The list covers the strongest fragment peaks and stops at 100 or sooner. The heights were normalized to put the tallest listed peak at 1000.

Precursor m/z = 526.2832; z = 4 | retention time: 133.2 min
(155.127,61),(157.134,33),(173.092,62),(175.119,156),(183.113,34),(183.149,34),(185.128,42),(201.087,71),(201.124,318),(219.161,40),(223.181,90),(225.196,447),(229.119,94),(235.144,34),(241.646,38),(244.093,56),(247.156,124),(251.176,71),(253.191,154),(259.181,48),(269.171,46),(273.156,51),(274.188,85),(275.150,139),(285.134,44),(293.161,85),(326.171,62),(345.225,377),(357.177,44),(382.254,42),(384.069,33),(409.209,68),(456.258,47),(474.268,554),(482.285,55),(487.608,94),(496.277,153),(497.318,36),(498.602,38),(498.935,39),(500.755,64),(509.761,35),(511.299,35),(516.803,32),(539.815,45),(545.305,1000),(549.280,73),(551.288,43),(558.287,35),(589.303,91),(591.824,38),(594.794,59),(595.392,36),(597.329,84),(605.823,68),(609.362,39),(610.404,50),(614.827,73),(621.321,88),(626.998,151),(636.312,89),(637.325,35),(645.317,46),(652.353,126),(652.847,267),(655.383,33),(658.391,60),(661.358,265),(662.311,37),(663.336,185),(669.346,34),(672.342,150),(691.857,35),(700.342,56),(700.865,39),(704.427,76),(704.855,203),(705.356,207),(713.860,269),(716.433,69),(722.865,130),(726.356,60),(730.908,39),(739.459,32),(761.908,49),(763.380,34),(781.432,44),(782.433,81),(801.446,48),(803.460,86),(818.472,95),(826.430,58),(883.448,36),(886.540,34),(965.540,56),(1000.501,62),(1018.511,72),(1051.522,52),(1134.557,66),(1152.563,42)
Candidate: [Acetyl]-LHFAQLHEPIDTLAEAVR
Posterior probability: 85%
Other contenders: something unlisted (confidence 15%)
Modified residues: acetylation on the N-terminus | Chemical formula: C95H148N26O28 | Calculated mass: 2101.0956 Da | Precursor mass error: +3.8 ppm | Backbone bonds with an ion: 11 of 17 | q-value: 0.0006 | Observed mass: 2101.104 Da | Order taken from the database: L1-H2, F3-E8
Peak assignments: y1 = 175.119, y5 2+ = 273.156, y2 = 274.188, b2-H2O = 275.150, b2 = 293.161, PID internal = 326.171, y3 = 345.225, y4-H2O = 456.258, y4 = 474.268, b8-H2O 2+ = 500.755, b8 2+ = 509.761, y5 = 545.305, b9-H2O 2+ = 549.280, b9 2+ = 558.287, b10-H2O 2+ = 605.823, b10 2+ = 614.827, b5-H2O = 621.321, y6 = 658.391, b11-H2O 2+ = 663.336, b11 2+ = 672.342, b12-H2O 2+ = 713.860, b12 2+ = 722.865, b8-H2O = 1000.501, b8 = 1018.511

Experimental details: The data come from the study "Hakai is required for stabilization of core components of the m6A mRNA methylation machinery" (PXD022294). In terms of species, the sample is from Drosophila melanogaster. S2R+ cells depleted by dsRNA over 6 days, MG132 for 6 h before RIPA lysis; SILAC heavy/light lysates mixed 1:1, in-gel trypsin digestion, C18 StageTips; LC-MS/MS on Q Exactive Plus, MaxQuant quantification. Conditions of this sample: strain: S2R+; material: cells; silac mix: Hakai knockdown (heavy) vs lacZ control knockdown (light), forward. Digested with trypsin. Note that the data were acquired on Q Exactive Plus with HCD fragmentation.